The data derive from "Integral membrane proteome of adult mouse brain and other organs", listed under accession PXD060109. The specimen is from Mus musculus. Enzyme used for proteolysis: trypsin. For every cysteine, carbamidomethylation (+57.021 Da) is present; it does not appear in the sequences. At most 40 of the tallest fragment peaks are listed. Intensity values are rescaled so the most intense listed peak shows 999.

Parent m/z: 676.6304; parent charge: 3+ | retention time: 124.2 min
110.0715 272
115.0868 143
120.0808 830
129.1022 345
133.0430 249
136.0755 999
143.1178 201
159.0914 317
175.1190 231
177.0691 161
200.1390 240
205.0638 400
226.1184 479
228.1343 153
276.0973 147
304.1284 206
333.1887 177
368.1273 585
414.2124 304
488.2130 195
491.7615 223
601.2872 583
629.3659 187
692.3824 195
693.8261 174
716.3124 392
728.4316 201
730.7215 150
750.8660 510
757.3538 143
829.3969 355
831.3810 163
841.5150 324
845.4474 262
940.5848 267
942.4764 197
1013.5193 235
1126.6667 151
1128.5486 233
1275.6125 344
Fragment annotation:
* 110.0715 = Imm-H
* 120.0808 = Imm-F
* 133.0430 = Imm-C(cam)
* 136.0755 = Imm-Y
* 175.1190 = y1
* 177.0691 = a2
* 205.0638 = b2
* 226.1184 = internal PQ
* 304.1284 = b3-CH4SO
* 333.1887 = y3
* 368.1273 = b3
* 488.2130 = internal PQFD
* 601.2872 = y5
* 693.8261 = y12-NH3 2+
* 716.3124 = y6
* 750.8660 = y13 2+
* 829.3969 = y7
* 942.4764 = y8
* 1013.5193 = y9
* 1128.5486 = y10
* 1275.6125 = y11
Best candidate: M[Oxidation]GYCPQFDALLDHMTGR
Confidence in the match: 0.99
Elemental formula: C86H130N24O27S3
Mass error: -0.3 ppm
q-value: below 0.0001
Protein's organism: Mus musculus
Order not fixed by the main ion series: M1-G2, P5-Q6, H13-M14, T15-G16
Likely also present: NLWVLVVGQTPK/2 at m/z 677.40, with b2 228.1343, b3 414.2124, y6 629.3659, y7 728.4316, y8 841.5150, y9 940.5848, y10 1126.6667